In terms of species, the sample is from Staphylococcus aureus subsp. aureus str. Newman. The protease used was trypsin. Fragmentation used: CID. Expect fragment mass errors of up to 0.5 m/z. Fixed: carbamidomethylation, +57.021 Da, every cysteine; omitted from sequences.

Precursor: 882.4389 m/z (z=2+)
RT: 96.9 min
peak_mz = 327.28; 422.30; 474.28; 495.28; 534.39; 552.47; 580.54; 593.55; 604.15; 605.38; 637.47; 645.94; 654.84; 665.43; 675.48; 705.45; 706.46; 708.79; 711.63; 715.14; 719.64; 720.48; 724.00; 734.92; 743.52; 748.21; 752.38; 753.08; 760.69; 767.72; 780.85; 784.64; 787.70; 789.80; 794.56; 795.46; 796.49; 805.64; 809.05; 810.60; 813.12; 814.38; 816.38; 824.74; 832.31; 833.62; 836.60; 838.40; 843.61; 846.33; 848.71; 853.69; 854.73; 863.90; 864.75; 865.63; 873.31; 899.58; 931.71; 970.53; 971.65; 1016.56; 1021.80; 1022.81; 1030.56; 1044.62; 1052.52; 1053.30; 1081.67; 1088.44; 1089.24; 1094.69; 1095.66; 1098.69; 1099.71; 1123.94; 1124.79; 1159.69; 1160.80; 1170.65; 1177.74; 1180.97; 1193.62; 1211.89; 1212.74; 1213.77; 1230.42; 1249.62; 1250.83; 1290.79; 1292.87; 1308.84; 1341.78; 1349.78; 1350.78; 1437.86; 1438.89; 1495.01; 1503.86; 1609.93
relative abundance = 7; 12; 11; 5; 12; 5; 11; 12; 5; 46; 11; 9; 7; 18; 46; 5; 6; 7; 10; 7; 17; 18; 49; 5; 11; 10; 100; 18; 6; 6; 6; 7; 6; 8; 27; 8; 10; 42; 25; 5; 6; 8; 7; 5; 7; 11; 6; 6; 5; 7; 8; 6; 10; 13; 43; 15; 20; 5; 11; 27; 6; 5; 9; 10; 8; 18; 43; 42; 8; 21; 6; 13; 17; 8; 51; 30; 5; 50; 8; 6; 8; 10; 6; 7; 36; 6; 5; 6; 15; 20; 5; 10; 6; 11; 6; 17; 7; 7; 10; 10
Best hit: FIGPHLEHLDMFGDK[Label:13C(6)15N(2)] (very high, 99%)
Monoisotopic mass: 1762.8592 Da
Backbone bonds with an ion: 14 of 14
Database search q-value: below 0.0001
Source protein: Pyruvate carboxylase (pycA, A0A0H3JRU9)
Location: 105-119
Organism: Staphylococcus aureus
Neutral mass: 1762.863 Da
Residues the ladder does not order: none
Fragment assignments:
| m/z | ion |
|---|---|
| 327.28 | y3 |
| 474.28 | y4 |
| 605.38 | y5 |
| 720.48 | y6 |
| 833.62 | y7 |
| 970.53 | y8 |
| 1099.71 | y9 |
| 1212.74 | y10 |
| 1349.78 | y11 |
| 675.48 | y11++ |
| 724.00 | y12++ |
| 1503.86 | y13 |
| 752.38 | y13++ |
| 809.05 | y14++ |
| 552.47 | b5 |
| 665.43 | b6 |
| 794.56 | b7 |
| 931.71 | b8 |
| 1044.62 | b9 |
| 1159.69 | b10 |
| 580.54 | b10++ |
| 1290.79 | b11 |
| 645.94 | b11++ |
| 1437.86 | b12 |
| 719.64 | b12++ |
| 748.21 | b13++ |
| 1609.93 | b14 |
| 805.64 | b14++ |
| 1081.67 | y9-H2O |
| 743.52 | y13-H2O++ |
| 534.39 | b5-H2O |
| 637.47 | a6 |
| 795.46 | b7 iso1 |
| 971.65 | y8 iso1 |
| 1160.80 | b10 iso1 |
| 1213.77 | y10 iso1 |
| 1350.78 | y11 iso1 |
| 1438.89 | b12 iso1 |